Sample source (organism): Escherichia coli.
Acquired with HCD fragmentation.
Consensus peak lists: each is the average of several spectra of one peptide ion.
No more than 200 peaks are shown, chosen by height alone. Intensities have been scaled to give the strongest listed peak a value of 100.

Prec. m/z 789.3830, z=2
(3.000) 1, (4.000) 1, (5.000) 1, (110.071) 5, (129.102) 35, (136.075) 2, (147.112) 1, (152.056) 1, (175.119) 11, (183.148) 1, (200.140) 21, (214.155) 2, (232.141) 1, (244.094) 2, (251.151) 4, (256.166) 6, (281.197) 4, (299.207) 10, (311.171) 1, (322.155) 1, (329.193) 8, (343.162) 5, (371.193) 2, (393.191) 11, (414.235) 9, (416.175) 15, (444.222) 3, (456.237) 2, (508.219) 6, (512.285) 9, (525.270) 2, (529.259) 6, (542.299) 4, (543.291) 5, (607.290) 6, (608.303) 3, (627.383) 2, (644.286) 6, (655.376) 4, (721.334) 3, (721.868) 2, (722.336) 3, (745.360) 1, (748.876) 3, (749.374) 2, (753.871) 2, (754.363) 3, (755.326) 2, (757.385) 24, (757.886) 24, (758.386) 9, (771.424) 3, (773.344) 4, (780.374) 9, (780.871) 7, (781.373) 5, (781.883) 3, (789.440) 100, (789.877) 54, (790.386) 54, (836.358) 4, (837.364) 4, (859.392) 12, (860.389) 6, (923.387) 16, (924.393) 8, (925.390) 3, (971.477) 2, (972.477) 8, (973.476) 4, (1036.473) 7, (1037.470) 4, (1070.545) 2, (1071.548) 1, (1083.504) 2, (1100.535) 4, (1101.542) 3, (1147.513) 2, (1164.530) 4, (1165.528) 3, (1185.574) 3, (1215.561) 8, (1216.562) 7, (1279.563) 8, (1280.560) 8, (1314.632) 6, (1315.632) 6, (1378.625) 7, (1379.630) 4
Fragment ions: 175.119 is y1; 322.155 is y2; 393.191 is y3; 508.219 is y4; 607.290 is y5; 836.358 is y7; 923.387 is y8; 1036.473 is y9; 1164.530 is y10; 1279.563 is y11; 1378.625 is y12; 753.871 is y13++; 200.140 is b2; 299.207 is b3; 414.235 is b4; 542.299 is b5; 655.376 is b6; 971.477 is b9; 1070.545 is b10; 1185.574 is b11; 329.193 is y3-CH4SO; 444.222 is y4-CH4SO; 543.291 is y5-CH4SO; 859.392 is y8-CH4SO; 972.477 is y9-CH4SO; 1100.535 is y10-CH4SO; 1147.513 is y10-NH3; 1215.561 is y11-CH4SO; 1314.632 is y12-CH4SO; 721.868 is y13-CH4SO++; 745.360 is y13-NH3++; 281.197 is b3-H2O; 525.270 is b5-NH3; 627.383 is a6; 757.385 is precursor-CH4SO++; 780.374 is precursor-H2O++; 244.094 is int. DQ; 343.162 is int. VDQ; 416.175 is int. SNDV; 608.303 is y5 13C; 754.363 is y13++ 13C; 757.886 is precursor-CH4SO++ 13C; 758.386 is precursor-CH4SO++ 13C2; 780.871 is precursor-H2O++ 13C; 781.373 is precursor-H2O++ 13C2; 781.883 is precursor-H2O++ 13C3; 837.364 is y7 13C; 860.389 is y8-CH4SO 13C; 924.393 is y8 13C; 925.390 is y8 13C2; 973.476 is y9-CH4SO 13C; 1037.470 is y9 13C; 1071.548 is b10 13C; 1101.542 is y10-CH4SO 13C; 1165.528 is y10 13C; 1216.562 is y11-CH4SO 13C; 1280.560 is y11 13C; 1315.632 is y12-CH4SO 13C; 1379.630 is y12 13C
Putative peptide: AKVDQLSNDVN(deam)AM(ox)R (confidence 0.99)
Modifications: deamidation on N11 and oxidation on M13
Elemental formula: C63H108N20O25S
Calculated mass: 1576.7515 Da
Explained intensity: 55%
Backbone bonds with an ion: 12 of 13
From protein: Major outer membrane lipoprotein Lpp (lpp, P69776)
Residues: 39-52
Protein's organism: Escherichia coli